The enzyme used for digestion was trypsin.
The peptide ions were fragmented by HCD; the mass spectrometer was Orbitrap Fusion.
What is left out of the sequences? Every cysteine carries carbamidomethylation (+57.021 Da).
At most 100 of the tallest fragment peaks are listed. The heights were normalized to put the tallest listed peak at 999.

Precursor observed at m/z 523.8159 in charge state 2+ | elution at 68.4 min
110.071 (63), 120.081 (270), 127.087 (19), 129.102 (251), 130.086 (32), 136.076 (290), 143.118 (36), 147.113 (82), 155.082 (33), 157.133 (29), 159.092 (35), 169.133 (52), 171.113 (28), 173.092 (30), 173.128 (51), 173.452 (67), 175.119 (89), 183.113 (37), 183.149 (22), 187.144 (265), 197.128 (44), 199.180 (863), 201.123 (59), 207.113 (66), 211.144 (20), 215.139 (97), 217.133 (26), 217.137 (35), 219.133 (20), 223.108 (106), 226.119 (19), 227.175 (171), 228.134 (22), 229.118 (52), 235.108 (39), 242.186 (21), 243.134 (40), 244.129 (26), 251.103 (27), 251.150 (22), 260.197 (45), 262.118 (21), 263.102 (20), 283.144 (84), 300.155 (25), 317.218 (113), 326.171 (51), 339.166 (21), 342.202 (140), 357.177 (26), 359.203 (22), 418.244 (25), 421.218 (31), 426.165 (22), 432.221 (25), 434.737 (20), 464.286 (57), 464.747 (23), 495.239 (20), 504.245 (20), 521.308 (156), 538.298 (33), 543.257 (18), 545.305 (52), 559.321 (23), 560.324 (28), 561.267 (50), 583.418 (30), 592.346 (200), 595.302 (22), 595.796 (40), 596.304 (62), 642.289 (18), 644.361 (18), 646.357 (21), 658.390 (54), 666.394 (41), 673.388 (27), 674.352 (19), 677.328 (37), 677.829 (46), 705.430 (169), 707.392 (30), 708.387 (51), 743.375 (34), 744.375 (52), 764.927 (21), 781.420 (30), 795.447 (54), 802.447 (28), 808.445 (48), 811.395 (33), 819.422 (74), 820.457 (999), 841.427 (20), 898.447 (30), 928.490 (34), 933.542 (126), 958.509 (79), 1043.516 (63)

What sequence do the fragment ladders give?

For precursor m/z 523.8159 and charge 2+: neutral mass 1045.617 Da.

The y ladder begins at 19.018 (water plus a proton) and is read from the C-terminus:
y1 147.113: +128.095 = K
y2 260.197: +113.084 = L/I
y3 317.218: +57.021 = G
y4 464.286: +147.068 = F
y5 521.308: +57.022 = G
y6 592.346: +71.038 = A
y7 705.430: +113.084 = L/I
y8 820.457: +115.027 = D
y9 933.542: +113.085 = L/I
What is left from the last y ion to MH+: 113.08 = L/I

The b ladder begins at 1.007 (a proton) and is read from the N-terminus:
b2 227.175: +226.168 = a gap consistent with L/I + L/I
b3 342.202: +115.027 = D

Assigned peptide LIDLAGFGLK, theoretical mass 1045.617 Da. Telling L from I takes more than these masses.

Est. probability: 99%
Assignments: Imm-F (120.08), y1-H2O+ (129.10), y1-NH3+ (130.09), int GL-CO (143.12), y1+ (147.11), int GL (171.11), a2+ (199.18), int ID-CO (201.12), b2+ (227.18), int ID (229.12), y2-H2O+ (242.19), y2+ (260.20), int GFG (262.12), int DLA (300.16), y3+ (317.22), b3+ (342.20), int DLAG (357.18), y4+ (464.29), y5+ (521.31), y6+ (592.35), y7+ (705.43), y8-H2O+ (802.45), y8+ (820.46), y9+ (933.54)